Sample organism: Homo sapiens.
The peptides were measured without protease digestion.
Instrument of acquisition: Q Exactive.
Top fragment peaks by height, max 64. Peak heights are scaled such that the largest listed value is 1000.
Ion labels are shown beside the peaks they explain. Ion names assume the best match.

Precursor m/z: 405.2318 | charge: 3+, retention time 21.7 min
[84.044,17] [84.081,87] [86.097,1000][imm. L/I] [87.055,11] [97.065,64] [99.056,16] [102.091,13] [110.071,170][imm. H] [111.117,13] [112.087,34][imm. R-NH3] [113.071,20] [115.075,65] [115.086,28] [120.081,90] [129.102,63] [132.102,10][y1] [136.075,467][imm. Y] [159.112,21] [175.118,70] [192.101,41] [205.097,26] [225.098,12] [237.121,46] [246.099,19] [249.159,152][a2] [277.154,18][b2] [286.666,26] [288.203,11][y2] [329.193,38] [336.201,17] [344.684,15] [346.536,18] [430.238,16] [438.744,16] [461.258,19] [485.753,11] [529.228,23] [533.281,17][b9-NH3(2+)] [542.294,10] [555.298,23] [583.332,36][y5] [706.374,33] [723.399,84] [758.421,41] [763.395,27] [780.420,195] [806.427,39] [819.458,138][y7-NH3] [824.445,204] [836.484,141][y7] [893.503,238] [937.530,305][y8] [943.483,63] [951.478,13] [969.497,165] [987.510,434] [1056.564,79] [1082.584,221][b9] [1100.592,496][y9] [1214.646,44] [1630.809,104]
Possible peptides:
1. IYTPRTGHRI: 0.99
Formula: C54H88N18O14; Calculated mass: 1212.6727 Da; Precursor mass error: +0.7 ppm; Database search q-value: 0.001; Protein match: Doublecortin domain-containing protein 2 (DCDC2, Q9UHG0); Observed mass: 1212.674 Da; Order not fixed by the main ion series: P4-R5, T6-H8